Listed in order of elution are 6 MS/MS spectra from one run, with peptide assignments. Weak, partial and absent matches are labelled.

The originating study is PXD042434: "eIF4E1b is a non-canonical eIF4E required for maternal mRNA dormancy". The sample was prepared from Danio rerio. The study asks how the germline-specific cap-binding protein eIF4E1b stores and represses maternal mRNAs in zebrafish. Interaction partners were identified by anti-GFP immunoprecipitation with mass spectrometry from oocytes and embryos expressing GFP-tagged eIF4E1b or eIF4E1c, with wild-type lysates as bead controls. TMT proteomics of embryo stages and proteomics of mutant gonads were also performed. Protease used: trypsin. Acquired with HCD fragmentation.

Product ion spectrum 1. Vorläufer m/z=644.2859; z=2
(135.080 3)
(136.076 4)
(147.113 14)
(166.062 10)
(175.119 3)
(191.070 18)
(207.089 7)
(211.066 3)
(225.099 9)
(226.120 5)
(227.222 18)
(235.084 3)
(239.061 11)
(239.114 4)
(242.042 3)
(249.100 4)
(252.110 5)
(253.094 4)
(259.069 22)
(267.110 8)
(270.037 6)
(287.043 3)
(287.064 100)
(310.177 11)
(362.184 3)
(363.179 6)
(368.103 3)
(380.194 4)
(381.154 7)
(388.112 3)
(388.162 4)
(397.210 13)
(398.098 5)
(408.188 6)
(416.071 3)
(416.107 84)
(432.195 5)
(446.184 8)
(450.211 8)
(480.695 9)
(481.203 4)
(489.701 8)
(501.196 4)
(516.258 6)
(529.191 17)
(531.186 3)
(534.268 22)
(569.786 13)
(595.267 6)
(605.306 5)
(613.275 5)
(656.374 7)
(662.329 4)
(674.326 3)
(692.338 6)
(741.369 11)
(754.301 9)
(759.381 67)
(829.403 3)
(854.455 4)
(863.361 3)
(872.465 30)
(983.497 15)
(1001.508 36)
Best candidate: C[+45.9877]HELPQHSYK (probable, 90%)
What each peak is:
m/z 136.076: Imm-Y
m/z 147.113: y1
m/z 207.089: internal-HS-H2O
m/z 225.099: internal-HS
m/z 226.120: internal-PQ
m/z 239.114: internal-HE-CO
m/z 249.100: internal-HE-H2O
m/z 259.069: a2
m/z 267.110: internal-HE
m/z 287.064: b2
m/z 310.177: y2
m/z 363.179: internal-PQH
m/z 380.194: y6^2
m/z 388.112: a3
m/z 388.162: internal-HSY
m/z 397.210: y3
m/z 398.098: b3-H2O
m/z 416.107: b3
m/z 446.184: b7^2
m/z 450.211: internal-PQHS
m/z 480.695: b8-H2O^2
m/z 489.701: b8^2
m/z 501.196: a4
m/z 516.258: y4-H2O
m/z 529.191: b4
m/z 534.268: y4
m/z 569.786: y9^2
m/z 613.275: internal-PQHSY
m/z 662.329: y5
m/z 741.369: y6-H2O
m/z 754.301: b6
m/z 759.381: y6
m/z 854.455: y7-H2O
m/z 872.465: y7
m/z 983.497: y8-H2O
m/z 1001.508: y8

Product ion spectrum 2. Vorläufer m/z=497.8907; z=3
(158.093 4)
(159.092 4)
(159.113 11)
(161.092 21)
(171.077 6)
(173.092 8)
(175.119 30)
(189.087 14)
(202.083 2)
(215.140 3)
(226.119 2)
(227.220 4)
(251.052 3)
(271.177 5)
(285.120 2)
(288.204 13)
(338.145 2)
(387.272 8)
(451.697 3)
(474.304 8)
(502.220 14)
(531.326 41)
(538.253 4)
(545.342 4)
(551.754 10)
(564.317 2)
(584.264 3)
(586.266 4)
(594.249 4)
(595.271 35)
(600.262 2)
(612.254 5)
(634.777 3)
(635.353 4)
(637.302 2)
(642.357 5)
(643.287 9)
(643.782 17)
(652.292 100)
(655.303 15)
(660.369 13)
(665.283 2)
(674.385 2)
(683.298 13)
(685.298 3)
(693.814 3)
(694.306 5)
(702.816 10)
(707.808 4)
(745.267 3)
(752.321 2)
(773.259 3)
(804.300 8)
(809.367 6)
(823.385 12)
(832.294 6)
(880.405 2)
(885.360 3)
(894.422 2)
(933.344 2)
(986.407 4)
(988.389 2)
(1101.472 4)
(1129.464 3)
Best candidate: unidentified

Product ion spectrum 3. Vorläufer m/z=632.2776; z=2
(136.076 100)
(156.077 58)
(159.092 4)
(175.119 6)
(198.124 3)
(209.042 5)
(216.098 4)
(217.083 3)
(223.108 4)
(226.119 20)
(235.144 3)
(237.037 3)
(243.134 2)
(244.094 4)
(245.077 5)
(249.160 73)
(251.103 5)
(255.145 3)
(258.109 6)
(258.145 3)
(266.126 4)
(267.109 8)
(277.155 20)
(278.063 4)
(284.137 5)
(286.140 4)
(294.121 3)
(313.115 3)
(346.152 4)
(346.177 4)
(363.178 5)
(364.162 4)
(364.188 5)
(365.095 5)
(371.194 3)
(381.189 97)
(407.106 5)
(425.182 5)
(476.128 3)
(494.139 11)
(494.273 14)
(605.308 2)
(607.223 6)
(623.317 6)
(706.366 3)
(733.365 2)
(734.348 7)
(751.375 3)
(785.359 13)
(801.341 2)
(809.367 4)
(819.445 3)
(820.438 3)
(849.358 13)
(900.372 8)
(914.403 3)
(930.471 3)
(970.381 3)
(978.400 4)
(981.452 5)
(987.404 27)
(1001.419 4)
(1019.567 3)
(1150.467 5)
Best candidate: LYSC[+45.9877]QELPQH (probable, 90%)
What each peak is:
m/z 136.076: Imm-Y
m/z 156.077: y1
m/z 198.124: internal-PQ-CO
m/z 209.042: internal-SC[+45.9877]-CO
m/z 223.108: internal-YS-CO
m/z 226.119: internal-PQ
m/z 237.037: internal-SC[+45.9877]
m/z 243.134: internal-EL
m/z 249.160: a2
m/z 251.103: internal-YS
m/z 258.109: internal-QE
m/z 266.126: y2-H2O
m/z 267.109: y2-NH3
m/z 277.155: b2
m/z 278.063: internal-C[+45.9877]Q
m/z 284.137: y2
m/z 346.177: b3-H2O
m/z 363.178: y3-H2O
m/z 364.162: y3-NH3
m/z 364.188: b3
m/z 365.095: internal-SC[+45.9877]Q
m/z 371.194: internal-QEL
m/z 381.189: y3
m/z 407.106: internal-C[+45.9877]QE
m/z 494.139: internal-SC[+45.9877]QE
m/z 494.273: y4
m/z 605.308: y5-H2O
m/z 623.317: y5
m/z 733.365: y6-H2O
m/z 734.348: y6-NH3
m/z 751.375: y6
m/z 900.372: y7
m/z 970.381: y8-NH3
m/z 987.404: y8
m/z 1150.467: y9

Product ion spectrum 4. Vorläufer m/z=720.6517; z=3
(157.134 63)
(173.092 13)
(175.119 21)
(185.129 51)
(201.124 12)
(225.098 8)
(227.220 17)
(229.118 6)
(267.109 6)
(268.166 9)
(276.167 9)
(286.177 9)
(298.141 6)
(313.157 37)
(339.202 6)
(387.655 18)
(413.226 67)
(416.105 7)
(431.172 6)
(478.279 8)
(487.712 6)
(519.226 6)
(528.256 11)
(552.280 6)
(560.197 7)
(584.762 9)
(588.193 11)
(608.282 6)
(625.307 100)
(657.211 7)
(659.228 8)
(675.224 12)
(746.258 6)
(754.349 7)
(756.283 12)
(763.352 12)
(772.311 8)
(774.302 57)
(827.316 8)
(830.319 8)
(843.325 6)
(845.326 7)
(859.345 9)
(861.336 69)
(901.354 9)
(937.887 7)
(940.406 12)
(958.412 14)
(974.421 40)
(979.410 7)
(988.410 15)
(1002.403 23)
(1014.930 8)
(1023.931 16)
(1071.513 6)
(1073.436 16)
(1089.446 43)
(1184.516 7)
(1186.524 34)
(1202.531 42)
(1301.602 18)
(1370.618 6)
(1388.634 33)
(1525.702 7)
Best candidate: IATAC[+45.9877]EHSVLDLSC[+45.9877]PDHTR (probable, 90%)
What each peak is:
m/z 157.134: a2
m/z 173.092: internal-AT
m/z 175.119: y1
m/z 185.129: b2
m/z 201.124: internal-LS
m/z 225.098: internal-HS
m/z 229.118: internal-LD
m/z 267.109: internal-EH
m/z 268.166: b3-H2O
m/z 276.167: y2
m/z 286.177: b3
m/z 313.157: y5^2
m/z 339.202: b4-H2O
m/z 387.655: y6^2
m/z 413.226: y3
m/z 416.105: internal-C[+45.9877]EH
m/z 431.172: y7^2
m/z 487.712: y8^2
m/z 528.256: y4
m/z 584.762: b11-H2O^2
m/z 608.282: y5-NH3
m/z 625.307: y5
m/z 754.349: y13-H2O^2
m/z 763.352: y13^2
m/z 772.311: b7
m/z 774.302: y6
m/z 843.325: y7-H2O
m/z 859.345: b8
m/z 861.336: y7
m/z 937.887: y16^2
m/z 940.406: b9-H2O
m/z 958.412: b9
m/z 974.421: y8
m/z 979.410: y17-H2O^2
m/z 988.410: y17^2
m/z 1014.930: y18-H2O^2
m/z 1023.931: y18^2
m/z 1089.446: y9
m/z 1184.516: y10-H2O
m/z 1186.524: b11
m/z 1202.531: y10
m/z 1301.602: y11
m/z 1370.618: y12-H2O
m/z 1388.634: y12
m/z 1525.702: y13

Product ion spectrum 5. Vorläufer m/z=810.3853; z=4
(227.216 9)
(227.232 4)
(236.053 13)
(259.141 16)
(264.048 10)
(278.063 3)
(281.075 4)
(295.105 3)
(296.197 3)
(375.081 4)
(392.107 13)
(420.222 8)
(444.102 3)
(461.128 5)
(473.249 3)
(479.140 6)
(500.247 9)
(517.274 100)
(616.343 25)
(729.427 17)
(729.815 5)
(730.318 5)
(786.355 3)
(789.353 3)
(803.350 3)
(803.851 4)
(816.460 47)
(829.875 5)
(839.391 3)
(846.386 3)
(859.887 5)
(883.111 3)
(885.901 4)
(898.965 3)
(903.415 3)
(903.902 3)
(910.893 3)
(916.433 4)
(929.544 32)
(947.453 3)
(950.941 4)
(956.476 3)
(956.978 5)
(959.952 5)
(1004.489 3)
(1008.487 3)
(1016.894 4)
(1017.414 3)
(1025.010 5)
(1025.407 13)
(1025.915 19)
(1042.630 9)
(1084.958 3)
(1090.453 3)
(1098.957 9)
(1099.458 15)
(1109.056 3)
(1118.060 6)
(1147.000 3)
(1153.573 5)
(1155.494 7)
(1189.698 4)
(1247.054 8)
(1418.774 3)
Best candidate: NC(mmts)QSLGGNLASVHDQVENDFLLSLVPGSTR, carrying a sodium ion in place of a proton (+21.982 Da) at an undetermined site (possible, 40%)
What each peak is:
m/z 236.053: a2
m/z 259.141: y5^2
m/z 264.048: b2
m/z 278.063: internal-C[+45.9877]Q
m/z 375.081: b3-NH3
m/z 392.107: b3
m/z 420.222: y4
m/z 461.128: b4-H2O
m/z 479.140: b4
m/z 500.247: y5-NH3
m/z 517.274: y5
m/z 616.343: y6
m/z 729.427: y7
m/z 816.460: y8
m/z 883.111: y25^3
m/z 898.965: y16^2
m/z 910.893: b17^2
m/z 929.544: y9
m/z 956.476: y17^2
m/z 956.978: y17^2 13C
m/z 1025.010: y18^2
m/z 1042.630: y10
m/z 1090.453: b20-NH3^2
m/z 1098.957: b20^2
m/z 1099.458: b20^2 13C
m/z 1109.056: y20-H2O^2
m/z 1118.060: y20^2
m/z 1153.573: y21^2
m/z 1155.494: b21^2
m/z 1189.698: y11
m/z 1247.054: b23-NH3^2
m/z 1418.774: y13

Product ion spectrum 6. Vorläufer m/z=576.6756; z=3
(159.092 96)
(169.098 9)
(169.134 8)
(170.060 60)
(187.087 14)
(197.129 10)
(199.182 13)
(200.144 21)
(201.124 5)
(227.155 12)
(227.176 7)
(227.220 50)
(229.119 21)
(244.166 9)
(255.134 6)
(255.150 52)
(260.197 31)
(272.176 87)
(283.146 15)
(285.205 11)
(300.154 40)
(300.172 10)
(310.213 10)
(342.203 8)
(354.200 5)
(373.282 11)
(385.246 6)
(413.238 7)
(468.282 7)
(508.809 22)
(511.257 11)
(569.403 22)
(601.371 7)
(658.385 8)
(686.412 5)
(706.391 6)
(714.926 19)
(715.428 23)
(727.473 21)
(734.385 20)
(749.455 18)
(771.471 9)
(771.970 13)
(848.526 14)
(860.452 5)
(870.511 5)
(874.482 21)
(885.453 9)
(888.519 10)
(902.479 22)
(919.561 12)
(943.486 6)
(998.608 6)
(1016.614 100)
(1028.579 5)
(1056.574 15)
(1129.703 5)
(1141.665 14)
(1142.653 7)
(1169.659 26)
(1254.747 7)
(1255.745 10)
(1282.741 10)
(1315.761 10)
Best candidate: none found